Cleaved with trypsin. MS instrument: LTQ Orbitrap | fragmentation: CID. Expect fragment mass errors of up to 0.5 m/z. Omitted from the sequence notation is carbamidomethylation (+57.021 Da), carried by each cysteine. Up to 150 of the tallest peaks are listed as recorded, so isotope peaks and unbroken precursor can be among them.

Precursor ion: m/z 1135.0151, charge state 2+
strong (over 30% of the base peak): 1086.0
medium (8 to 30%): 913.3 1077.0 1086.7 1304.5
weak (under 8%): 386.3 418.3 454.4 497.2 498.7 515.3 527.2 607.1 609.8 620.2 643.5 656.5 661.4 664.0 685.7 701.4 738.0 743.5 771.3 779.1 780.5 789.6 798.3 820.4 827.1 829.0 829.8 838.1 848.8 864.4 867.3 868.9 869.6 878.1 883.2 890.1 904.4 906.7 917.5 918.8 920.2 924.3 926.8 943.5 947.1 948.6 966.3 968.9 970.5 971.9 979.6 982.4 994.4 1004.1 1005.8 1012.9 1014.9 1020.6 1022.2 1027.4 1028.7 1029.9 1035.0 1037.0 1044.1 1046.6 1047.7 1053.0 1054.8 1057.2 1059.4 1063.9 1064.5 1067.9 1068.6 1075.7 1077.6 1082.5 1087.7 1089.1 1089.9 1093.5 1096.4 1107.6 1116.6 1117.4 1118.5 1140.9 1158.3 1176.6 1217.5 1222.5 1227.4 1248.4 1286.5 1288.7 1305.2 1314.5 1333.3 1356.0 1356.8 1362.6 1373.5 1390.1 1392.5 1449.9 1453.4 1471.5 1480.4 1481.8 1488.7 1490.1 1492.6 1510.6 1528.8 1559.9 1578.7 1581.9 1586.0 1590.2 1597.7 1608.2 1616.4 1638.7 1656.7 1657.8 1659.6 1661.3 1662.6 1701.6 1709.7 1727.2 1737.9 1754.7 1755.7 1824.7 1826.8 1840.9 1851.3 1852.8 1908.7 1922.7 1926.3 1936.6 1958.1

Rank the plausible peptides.
AAATEAPADS[Phospho]GAEEEKSGVATVK (secure, 99%)

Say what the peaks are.
418.3 [y4+], 497.2 [b6-H2O+], 829.0 [y17-H3PO4++], 864.4 [y18-H3PO4++], 867.3 [b10-H3PO4+], 904.4 [y18-H2O++], 913.3 [y18++ or b20-H3PO4++], 979.6 [y20-H3PO4++], 994.4 [a11+], 1014.9 [y21-H3PO4++], 1063.9 [y21++], 1086.0 [p-H3PO4++], 1304.5 [y13+], 1373.5 [y14-H3PO4+], 1471.5 [y14+], 1656.7 [y17-H3PO4+], 1657.8 [y17-H3PO4+ isotope], 1754.7 [y17+], 1755.7 [y17+ isotope], 1936.6 [y19-H2O+]